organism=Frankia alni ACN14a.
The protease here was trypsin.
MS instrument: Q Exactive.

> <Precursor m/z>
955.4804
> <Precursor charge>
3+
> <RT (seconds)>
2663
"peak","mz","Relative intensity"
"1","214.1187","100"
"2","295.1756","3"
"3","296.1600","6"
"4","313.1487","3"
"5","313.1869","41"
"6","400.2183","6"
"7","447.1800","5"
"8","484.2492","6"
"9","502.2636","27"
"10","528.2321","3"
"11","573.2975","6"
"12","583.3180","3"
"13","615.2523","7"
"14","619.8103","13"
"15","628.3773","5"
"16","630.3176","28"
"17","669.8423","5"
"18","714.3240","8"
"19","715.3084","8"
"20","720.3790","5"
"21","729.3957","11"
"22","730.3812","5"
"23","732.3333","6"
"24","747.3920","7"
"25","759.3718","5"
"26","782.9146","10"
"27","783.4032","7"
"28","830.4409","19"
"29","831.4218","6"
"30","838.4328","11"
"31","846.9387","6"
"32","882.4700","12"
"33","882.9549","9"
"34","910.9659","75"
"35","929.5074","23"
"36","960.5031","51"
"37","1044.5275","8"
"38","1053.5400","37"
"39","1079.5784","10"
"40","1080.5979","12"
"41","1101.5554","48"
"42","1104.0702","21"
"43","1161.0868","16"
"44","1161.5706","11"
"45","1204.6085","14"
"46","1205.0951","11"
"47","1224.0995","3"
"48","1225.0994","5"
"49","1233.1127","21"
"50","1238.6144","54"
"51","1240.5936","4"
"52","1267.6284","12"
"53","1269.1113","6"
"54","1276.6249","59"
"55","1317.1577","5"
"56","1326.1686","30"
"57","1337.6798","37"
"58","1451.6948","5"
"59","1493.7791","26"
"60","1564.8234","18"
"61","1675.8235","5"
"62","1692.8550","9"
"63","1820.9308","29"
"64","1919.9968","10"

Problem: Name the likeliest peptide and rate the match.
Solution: NVVSGSNTWVGAQAGVVHGDVTVGAPTER
Confidence in the match: 0.99

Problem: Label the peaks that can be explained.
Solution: {"b2": 214.1187, "b3-H2O": 295.1756, "b3-NH3": 296.1600, "b3": 313.1869, "b4": 400.2183, "y4-H2O": 484.2492, "y4": 502.2636, "y5": 573.2975, "y12 2+": 619.8103, "y6": 630.3176, "y7": 729.3957, "y15 2+": 747.3920, "b8": 759.3718, "y16 2+": 782.9146, "y8": 830.4409, "y17-NH3 2+": 838.4328, "y17 2+": 846.9387, "y18 2+": 882.4700, "b19 2+": 910.9659, "y9": 929.5074, "y20 2+": 960.5031, "b10": 1044.5275, "y21 2+": 1053.5400, "y11": 1101.5554, "y22 2+": 1104.0702, "y23 2+": 1161.0868, "y24 2+": 1204.6085, "y25-H2O 2+": 1224.0995, "y25 2+": 1233.1127, "y12": 1238.6144, "y26-H2O 2+": 1267.6284, "y26 2+": 1276.6249, "y27-H2O 2+": 1317.1577, "y27 2+": 1326.1686, "y13": 1337.6798, "y15": 1493.7791, "y16": 1564.8234, "y17-NH3": 1675.8235, "y17": 1692.8550, "b19": 1820.9308, "y20": 1919.9968}